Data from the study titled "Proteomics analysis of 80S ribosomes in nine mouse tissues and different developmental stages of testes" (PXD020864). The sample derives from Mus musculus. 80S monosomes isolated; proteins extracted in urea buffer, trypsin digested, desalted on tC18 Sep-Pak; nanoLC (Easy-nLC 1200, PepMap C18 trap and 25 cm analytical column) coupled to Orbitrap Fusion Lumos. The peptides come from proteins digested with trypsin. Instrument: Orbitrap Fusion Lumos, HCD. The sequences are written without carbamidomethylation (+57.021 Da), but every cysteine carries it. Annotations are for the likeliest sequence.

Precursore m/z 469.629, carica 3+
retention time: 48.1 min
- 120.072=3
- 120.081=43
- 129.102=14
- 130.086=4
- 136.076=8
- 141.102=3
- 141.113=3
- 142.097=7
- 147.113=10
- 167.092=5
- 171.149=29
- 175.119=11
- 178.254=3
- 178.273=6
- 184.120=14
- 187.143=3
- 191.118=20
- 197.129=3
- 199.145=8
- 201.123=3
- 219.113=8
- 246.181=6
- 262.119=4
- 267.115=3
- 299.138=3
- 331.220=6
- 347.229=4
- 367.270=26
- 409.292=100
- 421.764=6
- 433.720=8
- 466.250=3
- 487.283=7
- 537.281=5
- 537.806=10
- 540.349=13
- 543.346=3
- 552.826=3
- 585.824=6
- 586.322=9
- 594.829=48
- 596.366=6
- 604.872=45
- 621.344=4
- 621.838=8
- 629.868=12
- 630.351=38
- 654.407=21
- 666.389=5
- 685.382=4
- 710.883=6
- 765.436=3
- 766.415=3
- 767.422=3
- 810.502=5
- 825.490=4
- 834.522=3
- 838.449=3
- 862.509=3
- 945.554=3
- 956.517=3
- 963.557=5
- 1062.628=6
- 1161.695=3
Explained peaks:
m/z 147.113: y1
m/z 246.181: y2
m/z 347.229: y3
m/z 543.346: y5
m/z 810.502: y8
m/z 540.349: y10++
m/z 604.872: y11++
m/z 654.407: y12++
m/z 199.145: b2
m/z 1161.695: b11
m/z 129.102: y1-H2O
m/z 130.086: y1-NH3
m/z 596.366: y11-NH3++
m/z 171.149: a2
Interpretation: VVEIRPGLPVTVK [very strong, 99%]
Molecular formula: C65H115N17O17
Calculated mass: 1405.8657 Da
Cleavages seen: 8 of 12
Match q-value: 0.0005
From protein: Peroxisomal sarcosine oxidase (Pipox, Q9D826)
Location: 175-187
Precursor neutral mass: 1405.865 Da